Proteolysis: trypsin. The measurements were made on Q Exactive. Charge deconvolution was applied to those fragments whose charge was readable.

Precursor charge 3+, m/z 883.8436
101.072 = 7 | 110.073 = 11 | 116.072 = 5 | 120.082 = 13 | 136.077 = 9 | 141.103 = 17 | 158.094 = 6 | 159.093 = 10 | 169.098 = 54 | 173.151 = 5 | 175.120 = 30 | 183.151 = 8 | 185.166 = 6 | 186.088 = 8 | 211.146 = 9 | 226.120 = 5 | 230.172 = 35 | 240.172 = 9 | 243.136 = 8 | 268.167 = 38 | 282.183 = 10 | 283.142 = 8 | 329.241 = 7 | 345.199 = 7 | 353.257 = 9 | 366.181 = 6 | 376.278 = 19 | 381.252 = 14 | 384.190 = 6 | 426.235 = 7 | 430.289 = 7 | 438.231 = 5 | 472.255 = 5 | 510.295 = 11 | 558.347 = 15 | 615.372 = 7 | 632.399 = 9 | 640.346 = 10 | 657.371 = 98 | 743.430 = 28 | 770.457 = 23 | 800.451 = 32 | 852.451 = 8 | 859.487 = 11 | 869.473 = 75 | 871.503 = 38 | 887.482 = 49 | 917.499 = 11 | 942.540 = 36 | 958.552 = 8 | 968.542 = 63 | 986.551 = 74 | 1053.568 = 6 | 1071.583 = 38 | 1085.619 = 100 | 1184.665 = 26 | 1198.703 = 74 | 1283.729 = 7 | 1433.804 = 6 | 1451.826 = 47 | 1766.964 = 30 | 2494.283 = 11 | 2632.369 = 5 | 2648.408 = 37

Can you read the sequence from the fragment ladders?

With m/z 883.8436 and charge 3+, the precursor has a neutral mass of 2648.509 Da.

y series (read from the C-terminus; start 19.018, water plus a proton):
y1 175.120: +156.102 = R
y ion 657.371: +482.251 = a gap, not read here
y ion 770.457: +113.086 = L/I
y ion 871.503: +101.046 = T
y ion 942.540: +71.037 = A
y ion 1071.583: +129.043 = E
y ion 1184.665: +113.082 = L/I
y ion 1283.729: +99.064 = V
y ion 1451.826: +168.097 = a mass that would fit A + P
Interval from the last y ion to the full peptide (MH+): 1197.69 = a gap, not read here

Starting from a proton (1.007), the b series reads from the N-terminus:
b1 329.241: +328.234 = V with the terminal +229.16
b2 430.289: +101.048 = T
b3 558.347: +128.058 = Q
b4 615.372: +57.025 = G
b5 743.430: +128.058 = Q
b6 800.451: +57.021 = G
b7 887.482: +87.031 = S
b8 986.551: +99.069 = V
b9 1085.619: +99.068 = V
b10 1198.703: +113.084 = L/I

The steps fix (tmt)-VTQGQGSVVL[gap 168.097]VLEATL[gap 482.251]R, where a mass stands for residues that they leave open. Mass does not tell L from I, so L stands for either.

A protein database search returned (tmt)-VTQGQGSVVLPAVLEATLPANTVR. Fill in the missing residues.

168.097: PA, 168.090 by calculation
482.251: PANTV, 482.249 by calculation
The whole peptide comes to 2648.506 Da, against 2648.509 measured.

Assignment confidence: 0.99
What each peak is: 1085.619 b9, 657.371 y6, 869.473 b7-H2O, 1198.703 b10, 986.551 b8, 968.542 b8-H2O, 169.098 int. PA, 887.482 b7, 1451.826 y14, 1071.583 y10, 871.503 y8, 268.167 int. PAV, 942.540 y9, 230.172 intact tag, 800.451 b6, 175.120 y1, 743.430 b5, 1184.665 y11, 770.457 y7, 141.103 int. PA-CO, 558.347 b3, 381.252 int. VLPA, 859.487 a7, 510.295 int. PAVLE, 282.183 int. LPA, 640.346 y6-NH3, 211.146 int. LP, 283.142 int. PAN, 958.552 a8, 183.151 int. LP-CO, 243.136 int. LE, 186.088 int. QG, 101.072 immonium Q, 1283.729 y12, 615.372 b4, 329.241 b1, 430.289 b2, 1053.568 y10-H2O, 158.094 y1-NH3, 384.190 int. PANT, 472.255 y4-NH3